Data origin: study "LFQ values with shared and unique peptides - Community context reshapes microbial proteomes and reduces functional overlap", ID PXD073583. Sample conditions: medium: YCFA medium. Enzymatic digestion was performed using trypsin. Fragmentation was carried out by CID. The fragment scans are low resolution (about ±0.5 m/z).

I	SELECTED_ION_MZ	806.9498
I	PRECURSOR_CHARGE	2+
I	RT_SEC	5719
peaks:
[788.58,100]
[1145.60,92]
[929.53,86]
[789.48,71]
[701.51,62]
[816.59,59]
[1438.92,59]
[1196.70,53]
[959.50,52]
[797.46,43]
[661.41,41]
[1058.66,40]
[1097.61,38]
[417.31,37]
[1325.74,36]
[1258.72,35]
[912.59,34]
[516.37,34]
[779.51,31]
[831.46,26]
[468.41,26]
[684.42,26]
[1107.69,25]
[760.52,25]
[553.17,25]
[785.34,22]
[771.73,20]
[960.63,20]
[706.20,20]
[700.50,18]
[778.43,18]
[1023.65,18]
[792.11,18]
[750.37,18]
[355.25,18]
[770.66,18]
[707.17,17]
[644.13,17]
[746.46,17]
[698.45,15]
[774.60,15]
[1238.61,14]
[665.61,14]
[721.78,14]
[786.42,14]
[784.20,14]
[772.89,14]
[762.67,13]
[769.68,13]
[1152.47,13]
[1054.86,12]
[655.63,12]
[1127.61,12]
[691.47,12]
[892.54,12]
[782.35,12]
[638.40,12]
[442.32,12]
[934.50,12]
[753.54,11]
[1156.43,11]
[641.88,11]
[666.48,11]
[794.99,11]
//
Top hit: GLAIISELDGQVEIR
Probability correct: 99%
Elemental formula: C70H121N19O24
Monoisotopic mass: 1611.8832 Da
Intensity explained: 48%
Bond coverage: 11 of 14
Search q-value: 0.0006
Peak assignments:
355.25  b4
417.31  y3
468.41  b5
516.37  y4
684.42  b7
701.51  y6
778.43  y14++
779.51  b8-H2O
797.46  b8
816.59  y7
912.59  b9
929.53  y8
1058.66  y9
1097.61  b11
1127.61  y10-H2O
1145.60  y10
1196.70  b12
1258.72  y11
1325.74  b13
1438.92  b14